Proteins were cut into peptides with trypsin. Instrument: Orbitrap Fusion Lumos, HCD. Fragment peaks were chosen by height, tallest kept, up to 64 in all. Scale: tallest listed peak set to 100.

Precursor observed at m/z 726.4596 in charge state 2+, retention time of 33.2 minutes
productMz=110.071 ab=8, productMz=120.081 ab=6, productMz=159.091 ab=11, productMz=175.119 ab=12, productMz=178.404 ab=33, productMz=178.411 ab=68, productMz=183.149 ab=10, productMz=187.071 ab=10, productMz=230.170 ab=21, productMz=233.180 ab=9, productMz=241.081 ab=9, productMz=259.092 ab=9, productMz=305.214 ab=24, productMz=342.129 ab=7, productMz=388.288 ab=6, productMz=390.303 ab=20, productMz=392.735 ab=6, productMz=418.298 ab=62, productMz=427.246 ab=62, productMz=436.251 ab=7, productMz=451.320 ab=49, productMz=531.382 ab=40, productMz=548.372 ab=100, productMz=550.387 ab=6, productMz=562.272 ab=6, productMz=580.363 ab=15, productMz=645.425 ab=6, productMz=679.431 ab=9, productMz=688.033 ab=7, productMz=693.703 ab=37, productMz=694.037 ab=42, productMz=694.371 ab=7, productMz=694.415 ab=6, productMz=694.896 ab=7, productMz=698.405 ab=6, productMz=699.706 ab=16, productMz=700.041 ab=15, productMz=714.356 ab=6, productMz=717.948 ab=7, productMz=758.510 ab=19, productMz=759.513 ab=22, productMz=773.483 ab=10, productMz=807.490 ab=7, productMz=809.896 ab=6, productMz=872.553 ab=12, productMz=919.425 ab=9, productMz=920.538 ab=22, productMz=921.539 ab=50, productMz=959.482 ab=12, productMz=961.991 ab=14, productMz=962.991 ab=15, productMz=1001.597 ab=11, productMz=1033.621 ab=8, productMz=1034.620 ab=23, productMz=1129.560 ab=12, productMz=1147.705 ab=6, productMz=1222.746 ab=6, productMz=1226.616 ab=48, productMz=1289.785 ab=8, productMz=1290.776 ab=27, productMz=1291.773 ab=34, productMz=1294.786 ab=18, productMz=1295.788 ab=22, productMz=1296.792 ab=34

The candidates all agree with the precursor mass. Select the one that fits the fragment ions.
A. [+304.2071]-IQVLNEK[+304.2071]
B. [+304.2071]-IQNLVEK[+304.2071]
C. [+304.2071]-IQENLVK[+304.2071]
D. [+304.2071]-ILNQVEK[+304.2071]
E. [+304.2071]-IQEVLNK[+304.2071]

D, peptide [+304.2071]-ILNQVEK[+304.2071]. For the b and y ions, the match counts are 10 for A, 8 for B, 5 for C, 12 for D and 4 for E.

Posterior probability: 99%
Fragment annotation: 305.214: whole tag, 390.303: a1+, 418.298: b1+, 451.320: y1+, 531.382: b2+, 580.363: y2+, 645.425: b3+, 679.431: y3+, 717.948: precursor-NH3++, 773.483: b4+, 807.490: y4+, 872.553: b5+, 921.539: y5+, 1001.597: b6+, 1034.620: y6+